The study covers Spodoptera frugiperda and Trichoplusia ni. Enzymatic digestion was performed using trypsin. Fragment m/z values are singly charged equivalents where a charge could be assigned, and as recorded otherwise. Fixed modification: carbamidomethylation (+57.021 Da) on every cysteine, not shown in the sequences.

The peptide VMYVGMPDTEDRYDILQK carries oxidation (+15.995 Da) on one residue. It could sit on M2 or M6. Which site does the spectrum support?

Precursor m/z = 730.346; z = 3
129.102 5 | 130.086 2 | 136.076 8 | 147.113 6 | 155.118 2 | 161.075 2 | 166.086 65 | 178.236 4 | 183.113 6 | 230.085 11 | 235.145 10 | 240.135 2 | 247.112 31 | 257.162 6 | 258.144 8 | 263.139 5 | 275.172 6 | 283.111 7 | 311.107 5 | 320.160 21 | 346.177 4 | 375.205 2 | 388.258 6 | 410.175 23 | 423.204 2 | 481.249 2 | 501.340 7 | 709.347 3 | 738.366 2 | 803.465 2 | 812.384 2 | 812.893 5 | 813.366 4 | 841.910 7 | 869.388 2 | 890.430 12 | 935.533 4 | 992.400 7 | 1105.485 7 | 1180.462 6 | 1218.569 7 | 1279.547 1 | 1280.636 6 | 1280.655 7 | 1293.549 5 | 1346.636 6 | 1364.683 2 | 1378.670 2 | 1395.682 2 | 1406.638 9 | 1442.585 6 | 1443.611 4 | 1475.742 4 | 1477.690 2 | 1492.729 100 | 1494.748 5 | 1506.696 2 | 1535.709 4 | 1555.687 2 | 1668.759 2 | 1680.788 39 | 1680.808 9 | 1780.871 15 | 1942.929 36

The modified residue is M2: VM[+15.9949]YVGMPDTEDRYDILQK. b2 at 247.112, y14 at 1680.788 and y16 at 1942.929 will fit M2 but will not fit M6.

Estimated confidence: 99%
Assigned peaks:
- y12, 1492.729
- y14, 1680.788
- y16, 1942.929
- b2, 247.112
- b3, 410.175
- YVG internal, 320.160
- y15^2, 890.430
- YV-CO internal, 235.145
- Y immonium, 136.076
- y2-NH3, 258.144
- y4, 501.340
- y10, 1280.655
- M[+15.9949]Y-CO internal, 283.111
- y1, 147.113
- y2, 275.172
- b2-CH4SO, 183.113
- y2-H2O, 257.162
- y3, 388.258
- y1-H2O, 129.102
- YV internal, 263.139
- M[+15.9949]Y internal, 311.107
- y7, 935.533
- b3-CH4SO, 346.177
- y11, 1395.682
- y13^2, 812.384
- y1-NH3, 130.086